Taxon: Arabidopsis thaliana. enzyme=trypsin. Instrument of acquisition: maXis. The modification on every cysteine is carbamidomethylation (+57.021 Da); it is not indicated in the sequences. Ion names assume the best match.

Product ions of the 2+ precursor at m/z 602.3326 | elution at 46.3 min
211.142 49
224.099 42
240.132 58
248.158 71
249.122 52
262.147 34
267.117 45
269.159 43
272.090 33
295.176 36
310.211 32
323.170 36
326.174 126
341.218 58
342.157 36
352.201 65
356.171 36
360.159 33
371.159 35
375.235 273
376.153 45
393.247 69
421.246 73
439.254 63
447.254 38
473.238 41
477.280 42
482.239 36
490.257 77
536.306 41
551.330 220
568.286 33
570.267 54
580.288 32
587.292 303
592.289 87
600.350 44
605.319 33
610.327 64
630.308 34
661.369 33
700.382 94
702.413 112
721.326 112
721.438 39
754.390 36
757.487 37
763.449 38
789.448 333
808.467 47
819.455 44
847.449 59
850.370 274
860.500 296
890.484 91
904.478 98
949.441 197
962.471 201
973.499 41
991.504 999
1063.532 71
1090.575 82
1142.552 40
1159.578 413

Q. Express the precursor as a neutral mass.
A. Mass (neutral) 1202.651 Da, computed as (m/z − 1.00728) × 2.

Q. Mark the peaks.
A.
262.147: y2 +SR
375.235: y3 +L
490.257: y4 +D
702.413: y6 +VL
789.448: y7 +S
904.478: y8 +D
991.504: y9 +S
1090.575: y10 +V
473.238: y4-NH3
973.499: y9-H2O

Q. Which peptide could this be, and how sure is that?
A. LVSDSVLDLSR (confidence 99%)

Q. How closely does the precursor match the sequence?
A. The theoretical value, m/z 602.3326, yields a relative error of 0.0 ppm.

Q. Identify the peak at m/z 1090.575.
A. The peak at m/z 1090.575 is the ion y10, which here means the last 10 residues (VSDSVLDLSR), charge 1+.